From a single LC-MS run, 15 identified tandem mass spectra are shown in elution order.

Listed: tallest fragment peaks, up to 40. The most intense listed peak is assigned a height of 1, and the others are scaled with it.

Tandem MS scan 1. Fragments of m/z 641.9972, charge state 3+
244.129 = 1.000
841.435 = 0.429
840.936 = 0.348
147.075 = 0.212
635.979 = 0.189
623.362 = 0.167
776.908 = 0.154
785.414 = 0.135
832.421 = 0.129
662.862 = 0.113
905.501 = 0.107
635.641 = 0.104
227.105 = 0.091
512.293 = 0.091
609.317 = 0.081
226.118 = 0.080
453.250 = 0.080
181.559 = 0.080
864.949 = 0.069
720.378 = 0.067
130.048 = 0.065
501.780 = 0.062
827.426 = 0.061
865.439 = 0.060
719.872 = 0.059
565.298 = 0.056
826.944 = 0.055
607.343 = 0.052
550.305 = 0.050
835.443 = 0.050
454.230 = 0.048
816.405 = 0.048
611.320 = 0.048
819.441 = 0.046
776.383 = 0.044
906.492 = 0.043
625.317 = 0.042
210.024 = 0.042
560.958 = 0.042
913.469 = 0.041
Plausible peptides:
1) RSPPGKPQGPPPQGGNQPQ (0.99)
Precursor error: -0.7 ppm; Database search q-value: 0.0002
Explained peaks: 130.048 y1-NH3; 147.075 y1; 226.118 y2-H2O; 227.105 y2-NH3; 244.129 y2; 453.250 b9(2+); 501.780 b10(2+); 550.305 b11(2+); 560.958 y17(3+); 623.362 b6; 662.862 b13(2+); 719.872 b15(2+); 720.378 b15(2+) isotope; 776.908 b16(2+); 832.421 b17-NH3(2+); 840.936 b17(2+); 841.435 b17(2+) isotope; 905.501 b9

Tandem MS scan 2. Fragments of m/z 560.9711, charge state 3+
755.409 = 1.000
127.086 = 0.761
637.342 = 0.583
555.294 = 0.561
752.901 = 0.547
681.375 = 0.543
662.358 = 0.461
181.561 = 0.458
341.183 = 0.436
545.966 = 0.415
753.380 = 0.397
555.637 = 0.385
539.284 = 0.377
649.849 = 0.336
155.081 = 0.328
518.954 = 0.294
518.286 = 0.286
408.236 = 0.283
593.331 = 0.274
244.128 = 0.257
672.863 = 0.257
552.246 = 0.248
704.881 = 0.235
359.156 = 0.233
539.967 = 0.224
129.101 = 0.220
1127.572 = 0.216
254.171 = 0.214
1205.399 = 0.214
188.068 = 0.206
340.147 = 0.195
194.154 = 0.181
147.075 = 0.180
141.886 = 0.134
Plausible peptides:
1) GPPRPPQGGRPSRPPQ (0.90)
Precursor error: -3.2 ppm; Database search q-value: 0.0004
Explained peaks: 127.086 a2; 147.075 y1; 155.081 b2; 244.128 y2; 341.183 y3; 408.236 b4; 555.294 prec-NH3(3+); 637.342 y12(2+); 662.358 b13-NH3(2+); 681.375 y6; 755.409 y14-NH3(2+)

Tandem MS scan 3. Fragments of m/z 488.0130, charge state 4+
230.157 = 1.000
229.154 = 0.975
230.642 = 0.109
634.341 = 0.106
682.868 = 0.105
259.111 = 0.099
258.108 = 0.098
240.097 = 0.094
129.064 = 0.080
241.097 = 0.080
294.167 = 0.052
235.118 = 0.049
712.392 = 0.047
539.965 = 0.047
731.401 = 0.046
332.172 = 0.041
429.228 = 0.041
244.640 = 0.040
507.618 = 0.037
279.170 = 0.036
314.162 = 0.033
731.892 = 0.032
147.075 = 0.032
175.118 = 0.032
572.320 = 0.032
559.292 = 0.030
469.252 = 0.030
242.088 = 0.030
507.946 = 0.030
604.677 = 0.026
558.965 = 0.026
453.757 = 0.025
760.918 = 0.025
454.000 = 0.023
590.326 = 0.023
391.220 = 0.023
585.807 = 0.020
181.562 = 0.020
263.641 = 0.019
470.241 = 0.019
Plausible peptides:
1) HPPPPPFQNQQRPPRR (0.85)
2) RHPPPPPFQNQQRPPR (0.05)
The evidence is split between these peptides.
Precursor error: -3.2 ppm; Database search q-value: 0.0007
Explained peaks under the best match: 175.118 y1; 235.118 b2; 263.641 b5(2+); 314.162 b3-H2O; 332.172 b3; 429.228 b4; 507.618 y12(3+); 539.965 y13(3+); 572.320 y14(3+); 590.326 y9(2+); 712.392 y11(2+); 760.918 y12(2+)

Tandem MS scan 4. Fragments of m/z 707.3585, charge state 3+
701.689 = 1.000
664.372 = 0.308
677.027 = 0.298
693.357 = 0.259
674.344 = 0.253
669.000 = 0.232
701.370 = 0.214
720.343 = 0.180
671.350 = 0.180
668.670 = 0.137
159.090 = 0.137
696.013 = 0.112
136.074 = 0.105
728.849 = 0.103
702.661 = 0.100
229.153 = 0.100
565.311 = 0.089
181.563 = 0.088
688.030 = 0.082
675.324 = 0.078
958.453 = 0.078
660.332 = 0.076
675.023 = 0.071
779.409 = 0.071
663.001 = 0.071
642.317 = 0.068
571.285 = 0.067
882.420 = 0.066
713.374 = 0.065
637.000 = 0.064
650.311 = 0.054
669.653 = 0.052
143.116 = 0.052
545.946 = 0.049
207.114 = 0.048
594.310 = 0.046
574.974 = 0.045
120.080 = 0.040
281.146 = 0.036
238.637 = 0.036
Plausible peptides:
1) VAWRNRC(+57.02)QNRDVRQYV (0.90)
Precursor error: -3.3 ppm; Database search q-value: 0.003
Explained peaks: 136.074 Imm-Y; 143.116 a2; 159.090 Imm-W; 281.146 y2; 565.311 y4; 664.372 y5; 671.350 b10(2+); 701.370 prec-H2O(3+); 701.689 prec-NH3(3+); 720.343 b11-NH3(2+); 728.849 b11(2+); 779.409 y6

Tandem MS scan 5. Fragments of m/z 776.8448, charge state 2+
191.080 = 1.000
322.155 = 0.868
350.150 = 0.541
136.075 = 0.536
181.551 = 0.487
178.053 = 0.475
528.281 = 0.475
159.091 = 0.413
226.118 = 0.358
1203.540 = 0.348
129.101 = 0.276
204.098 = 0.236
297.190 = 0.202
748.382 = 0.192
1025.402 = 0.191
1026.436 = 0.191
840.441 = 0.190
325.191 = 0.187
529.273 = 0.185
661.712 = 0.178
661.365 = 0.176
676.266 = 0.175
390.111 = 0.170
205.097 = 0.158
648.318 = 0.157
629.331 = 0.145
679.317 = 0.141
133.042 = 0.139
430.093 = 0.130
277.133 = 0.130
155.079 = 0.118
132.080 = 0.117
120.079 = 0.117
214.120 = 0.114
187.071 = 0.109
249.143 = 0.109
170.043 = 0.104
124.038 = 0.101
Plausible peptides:
1) YWC(+57.02)NDGKTPGAVNA (0.90)
Precursor error: -1.7 ppm; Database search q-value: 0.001
Explained peaks: 133.042 Imm-C(cam); 136.075 Imm-Y; 159.091 Imm-W; 187.071 y2-NH3; 204.098 y2; 226.118 internal PGA; 322.155 a2; 350.150 b2; 390.111 internal C(+57.02)ND; 528.281 y6; 629.331 y7; 1025.402 b8; 1203.540 y12

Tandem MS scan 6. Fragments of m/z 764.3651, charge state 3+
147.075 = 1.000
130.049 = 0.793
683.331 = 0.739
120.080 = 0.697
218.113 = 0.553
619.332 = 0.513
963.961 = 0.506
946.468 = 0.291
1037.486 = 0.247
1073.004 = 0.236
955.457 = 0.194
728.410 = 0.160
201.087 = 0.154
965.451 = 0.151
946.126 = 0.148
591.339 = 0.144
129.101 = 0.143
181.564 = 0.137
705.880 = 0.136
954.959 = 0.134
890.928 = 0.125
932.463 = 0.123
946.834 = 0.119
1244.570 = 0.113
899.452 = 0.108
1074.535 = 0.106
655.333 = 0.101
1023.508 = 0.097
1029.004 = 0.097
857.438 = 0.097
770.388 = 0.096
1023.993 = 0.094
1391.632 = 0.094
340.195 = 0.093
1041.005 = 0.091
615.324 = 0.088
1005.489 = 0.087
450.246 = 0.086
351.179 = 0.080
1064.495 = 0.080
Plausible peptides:
1) KGM(+15.99)HGGVPGGKQFIENGSEFAQ (0.90)
Precursor error: -2.9 ppm; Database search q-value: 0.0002
Explained peaks: 120.080 Imm-F; 130.049 y1-NH3; 147.075 y1; 201.087 y2-NH3; 218.113 y2; 340.195 internal PGGK; 351.179 internal HGGV; 615.324 internal PGGKQF; 619.332 b7-CH4SO; 655.333 a7; 683.331 b7; 705.880 b14(2+); 770.388 b15(2+); 890.928 b18-NH3(2+); 899.452 b18(2+); 954.959 b19-H2O(2+); 955.457 b19-NH3(2+); 963.961 b19(2+); 1005.489 b11-NH3; 1037.486 b20(2+); 1064.495 b21-NH3(2+); 1073.004 b21(2+)

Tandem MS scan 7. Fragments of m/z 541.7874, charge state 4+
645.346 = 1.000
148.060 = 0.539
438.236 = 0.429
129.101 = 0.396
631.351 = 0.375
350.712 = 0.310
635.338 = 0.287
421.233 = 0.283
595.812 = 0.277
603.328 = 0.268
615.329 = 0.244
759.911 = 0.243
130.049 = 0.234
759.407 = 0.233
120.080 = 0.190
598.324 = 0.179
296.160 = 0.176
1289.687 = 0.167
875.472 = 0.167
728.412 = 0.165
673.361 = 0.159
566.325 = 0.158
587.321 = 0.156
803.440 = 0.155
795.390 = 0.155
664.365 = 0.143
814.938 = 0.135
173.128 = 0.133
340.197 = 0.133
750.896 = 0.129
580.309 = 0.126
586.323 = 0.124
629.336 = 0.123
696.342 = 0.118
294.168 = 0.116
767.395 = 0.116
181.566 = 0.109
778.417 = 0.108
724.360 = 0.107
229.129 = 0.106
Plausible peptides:
1) (-17.03)-QALAKAGKGMHGGVPGGKQFIE (0.90)
Precursor error: -2.5 ppm; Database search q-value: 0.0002
Explained peaks: 120.080 Imm-F; 130.049 y1-H2O; 148.060 y1; 296.160 b3; 340.197 internal PGGK; 438.236 y8(2+); 566.325 b6; 586.323 b19(3+); 595.812 b13(2+); 615.329 internal PGGKQF; 635.338 b20(3+); 645.346 b14(2+); 664.365 y5; 750.896 b17(2+); 778.417 y7; 814.938 b18(2+); 875.472 y8; 1289.687 b14

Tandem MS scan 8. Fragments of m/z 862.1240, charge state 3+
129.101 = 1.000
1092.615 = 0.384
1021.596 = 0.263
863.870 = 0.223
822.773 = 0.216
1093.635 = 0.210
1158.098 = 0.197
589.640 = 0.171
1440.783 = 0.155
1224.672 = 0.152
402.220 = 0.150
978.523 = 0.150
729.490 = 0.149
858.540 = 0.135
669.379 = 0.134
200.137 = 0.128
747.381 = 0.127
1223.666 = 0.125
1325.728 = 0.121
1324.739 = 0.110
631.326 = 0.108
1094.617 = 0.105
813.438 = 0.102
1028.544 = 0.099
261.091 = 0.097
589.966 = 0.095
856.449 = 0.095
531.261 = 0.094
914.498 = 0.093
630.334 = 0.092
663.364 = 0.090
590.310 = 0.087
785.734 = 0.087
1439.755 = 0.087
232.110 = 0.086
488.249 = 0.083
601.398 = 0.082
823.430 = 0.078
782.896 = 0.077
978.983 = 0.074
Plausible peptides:
1) AAKMEVKKC(+57.02)VDTMAYEKRVLIT (0.90)
Precursor error: -3.3 ppm; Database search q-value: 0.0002
Explained peaks: 402.220 b4; 488.249 internal KMEV; 531.261 b5; 601.398 y5; 630.334 b6; 729.490 y6; 856.449 prec-NH3(3+); 858.540 y7; 1021.596 y8; 1028.544 b9-H2O; 1223.666 y10; 1224.672 y10 isotope; 1324.739 y11; 1439.755 y12

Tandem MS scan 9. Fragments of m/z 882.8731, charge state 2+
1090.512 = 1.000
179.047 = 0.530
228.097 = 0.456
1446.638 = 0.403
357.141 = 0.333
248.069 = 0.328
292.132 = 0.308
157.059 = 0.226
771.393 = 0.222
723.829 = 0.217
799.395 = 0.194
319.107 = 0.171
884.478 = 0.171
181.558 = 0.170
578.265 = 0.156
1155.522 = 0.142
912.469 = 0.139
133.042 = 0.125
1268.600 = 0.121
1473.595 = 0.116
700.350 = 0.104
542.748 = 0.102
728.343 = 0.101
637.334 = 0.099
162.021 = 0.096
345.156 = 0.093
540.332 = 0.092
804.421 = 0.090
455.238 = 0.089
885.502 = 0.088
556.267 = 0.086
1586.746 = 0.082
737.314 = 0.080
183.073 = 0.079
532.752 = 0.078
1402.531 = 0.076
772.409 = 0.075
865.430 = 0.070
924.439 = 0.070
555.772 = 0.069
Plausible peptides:
1) SC(+57.02)APGSDPRSNLC(+57.02)ALC(+57.02) (0.90)
Precursor error: -4.1 ppm; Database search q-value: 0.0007
Explained peaks: 133.042 Imm-C(cam); 179.047 y1; 248.069 b2; 292.132 y2; 319.107 b3; 345.156 y3-H2O; 357.141 internal PGSD; 455.238 internal PRSN; 723.829 y13(2+); 737.314 b14(2+); 1090.512 y9; 1446.638 y13

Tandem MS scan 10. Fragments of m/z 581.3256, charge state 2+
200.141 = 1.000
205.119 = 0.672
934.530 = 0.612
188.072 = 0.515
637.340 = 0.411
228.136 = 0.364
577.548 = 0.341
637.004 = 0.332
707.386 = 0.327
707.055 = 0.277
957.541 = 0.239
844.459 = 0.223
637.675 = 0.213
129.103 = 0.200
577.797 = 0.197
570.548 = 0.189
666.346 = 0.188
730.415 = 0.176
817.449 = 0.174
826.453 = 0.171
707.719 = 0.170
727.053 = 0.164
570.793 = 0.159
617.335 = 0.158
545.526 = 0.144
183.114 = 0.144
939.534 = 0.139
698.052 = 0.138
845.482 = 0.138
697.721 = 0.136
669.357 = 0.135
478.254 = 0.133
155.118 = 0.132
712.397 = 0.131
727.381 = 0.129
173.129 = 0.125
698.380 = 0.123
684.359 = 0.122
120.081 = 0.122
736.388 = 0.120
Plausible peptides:
1) NLGGSKSISISV (0.90)
Precursor error: -3.0 ppm; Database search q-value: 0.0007
Explained peaks: 200.141 a2; 205.119 y2; 228.136 b2; 826.453 b9-H2O; 844.459 b9; 934.530 y10; 939.534 b10-H2O; 957.541 b10

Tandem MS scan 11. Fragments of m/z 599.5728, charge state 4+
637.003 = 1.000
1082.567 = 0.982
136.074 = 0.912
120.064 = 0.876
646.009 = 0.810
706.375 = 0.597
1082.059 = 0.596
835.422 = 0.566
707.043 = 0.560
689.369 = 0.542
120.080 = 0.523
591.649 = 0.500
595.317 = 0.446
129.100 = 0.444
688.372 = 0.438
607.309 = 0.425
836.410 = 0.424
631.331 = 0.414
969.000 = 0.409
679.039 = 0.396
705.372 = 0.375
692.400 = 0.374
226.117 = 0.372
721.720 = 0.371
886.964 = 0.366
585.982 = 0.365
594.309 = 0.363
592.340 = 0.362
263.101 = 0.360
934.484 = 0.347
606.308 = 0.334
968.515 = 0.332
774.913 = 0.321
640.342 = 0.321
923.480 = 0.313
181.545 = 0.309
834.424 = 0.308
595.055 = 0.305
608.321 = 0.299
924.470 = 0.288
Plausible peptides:
1) RLHGKTTYEKYLGPQYVAGIT (0.90)
Precursor error: -3.1 ppm; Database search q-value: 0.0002
Explained peaks: 120.064 y1; 136.074 Imm-Y; 591.649 b15(3+); 595.317 prec-NH3(4+); 646.009 b16(3+); 679.039 b17(3+); 689.369 b11(2+); 721.720 b19(3+); 886.964 b15(2+); 968.515 b16(2+); 1082.059 b19(2+); 1082.567 b19(2+) isotope

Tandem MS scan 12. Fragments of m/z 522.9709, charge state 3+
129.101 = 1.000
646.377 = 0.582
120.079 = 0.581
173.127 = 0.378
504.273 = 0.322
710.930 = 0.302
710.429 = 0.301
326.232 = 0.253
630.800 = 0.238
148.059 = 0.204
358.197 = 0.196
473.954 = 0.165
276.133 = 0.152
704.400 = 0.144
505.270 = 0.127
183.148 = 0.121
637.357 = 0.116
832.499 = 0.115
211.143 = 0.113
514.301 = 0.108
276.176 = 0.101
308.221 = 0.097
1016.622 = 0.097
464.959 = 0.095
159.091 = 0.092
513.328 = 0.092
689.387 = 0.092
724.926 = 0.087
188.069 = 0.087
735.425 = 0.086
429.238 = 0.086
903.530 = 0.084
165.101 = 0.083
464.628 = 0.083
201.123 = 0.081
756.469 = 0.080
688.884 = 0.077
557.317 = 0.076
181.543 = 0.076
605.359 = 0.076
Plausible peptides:
1) FKFQLAKFKAPLE (0.99)
Precursor error: -3.9 ppm; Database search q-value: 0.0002
Explained peaks: 120.079 Imm-F; 148.059 y1; 276.176 b2; 358.197 y3; 429.238 y4; 473.954 y12(3+); 605.359 b10(2+); 637.357 y11-H2O(2+); 646.377 y11(2+); 704.400 y6; 710.429 b12(2+); 710.930 b12(2+) isotope; 735.425 b6; 832.499 y7; 903.530 y8; 1016.622 y9

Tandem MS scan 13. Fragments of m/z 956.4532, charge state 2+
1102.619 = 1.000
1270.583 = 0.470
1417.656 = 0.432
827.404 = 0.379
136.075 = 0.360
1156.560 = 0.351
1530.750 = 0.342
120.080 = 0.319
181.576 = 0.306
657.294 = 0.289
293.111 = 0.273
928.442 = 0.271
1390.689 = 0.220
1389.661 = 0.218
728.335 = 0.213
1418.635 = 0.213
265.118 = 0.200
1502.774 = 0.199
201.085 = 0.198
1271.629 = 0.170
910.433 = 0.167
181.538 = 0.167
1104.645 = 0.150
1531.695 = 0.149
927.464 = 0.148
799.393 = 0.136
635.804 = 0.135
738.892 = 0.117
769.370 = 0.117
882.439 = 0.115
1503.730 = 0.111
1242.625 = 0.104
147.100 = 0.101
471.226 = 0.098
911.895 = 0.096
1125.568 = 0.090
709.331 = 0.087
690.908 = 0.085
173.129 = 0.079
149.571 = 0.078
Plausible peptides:
1) AENRADAVTLDGGFIYEA (0.99)
Precursor error: -4.8 ppm; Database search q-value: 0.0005
Explained peaks: 120.080 Imm-F; 136.075 Imm-Y; 201.085 b2; 265.118 internal YE-CO; 293.111 internal YE; 471.226 b4; 635.804 b13(2+); 657.294 b6; 709.331 b14(2+); 728.335 b7; 799.393 y15(2+); 827.404 b8; 910.433 b9-H2O; 928.442 b9; 1156.560 b11; 1270.583 b13; 1389.661 a14; 1417.656 b14; 1530.750 b15

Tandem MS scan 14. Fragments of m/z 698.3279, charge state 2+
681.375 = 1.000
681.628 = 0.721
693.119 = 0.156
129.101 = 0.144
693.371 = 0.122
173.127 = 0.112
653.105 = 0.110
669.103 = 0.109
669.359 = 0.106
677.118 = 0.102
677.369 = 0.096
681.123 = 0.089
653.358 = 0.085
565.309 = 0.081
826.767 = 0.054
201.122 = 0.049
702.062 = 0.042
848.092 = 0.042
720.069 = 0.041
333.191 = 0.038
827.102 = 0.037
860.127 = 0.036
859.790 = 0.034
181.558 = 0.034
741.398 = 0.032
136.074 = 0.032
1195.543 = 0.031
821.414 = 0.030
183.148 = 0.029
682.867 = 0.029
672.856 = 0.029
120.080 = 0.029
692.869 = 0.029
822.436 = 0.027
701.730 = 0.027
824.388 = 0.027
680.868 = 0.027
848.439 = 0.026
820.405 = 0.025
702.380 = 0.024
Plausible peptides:
1) SLANWM(+15.99)C(+57.02)LAKW (0.90)
Precursor error: -4.5 ppm; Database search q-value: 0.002
Explained peaks: 173.127 a2; 201.122 b2; 333.191 y2; 824.388 y6; 1195.543 y9

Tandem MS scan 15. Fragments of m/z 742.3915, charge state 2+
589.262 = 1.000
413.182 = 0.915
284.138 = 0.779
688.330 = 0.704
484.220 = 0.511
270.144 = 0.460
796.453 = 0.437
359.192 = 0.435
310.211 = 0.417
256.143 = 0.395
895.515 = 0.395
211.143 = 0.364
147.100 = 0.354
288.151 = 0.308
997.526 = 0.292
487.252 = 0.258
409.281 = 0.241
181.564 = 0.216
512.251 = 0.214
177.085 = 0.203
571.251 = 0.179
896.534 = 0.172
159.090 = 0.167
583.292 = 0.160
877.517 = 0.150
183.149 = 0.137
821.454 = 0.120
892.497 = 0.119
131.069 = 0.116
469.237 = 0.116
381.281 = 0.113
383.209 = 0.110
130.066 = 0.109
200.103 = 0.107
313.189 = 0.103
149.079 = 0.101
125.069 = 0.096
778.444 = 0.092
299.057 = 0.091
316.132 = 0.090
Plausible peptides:
1) SSLAQPLVVPWEAS (0.90)
Precursor error: -2.3 ppm; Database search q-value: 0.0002
Explained peaks: 159.090 Imm-W; 177.085 y2; 183.149 internal PL-CO; 200.103 internal AQ; 211.143 internal PL; 256.143 internal PW-CO; 270.144 b3-H2O; 284.138 internal PW; 288.151 b3; 310.211 internal PLV; 359.192 b4; 383.209 internal VPW; 409.281 internal PLVV; 413.182 internal PWE; 469.237 b5-H2O; 484.220 internal PWEA; 487.252 b5; 512.251 internal VPWE; 571.251 y5-H2O; 589.262 y5; 688.330 y6; 778.444 b8-H2O; 796.453 b8; 877.517 b9-H2O; 895.515 b9; 997.526 y9

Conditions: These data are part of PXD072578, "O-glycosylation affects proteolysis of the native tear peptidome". Sample: Homo sapiens. The peptides were analyzed without enzymatic digestion. Instrument used: Orbitrap Eclipse. Fragmentation used: HCD.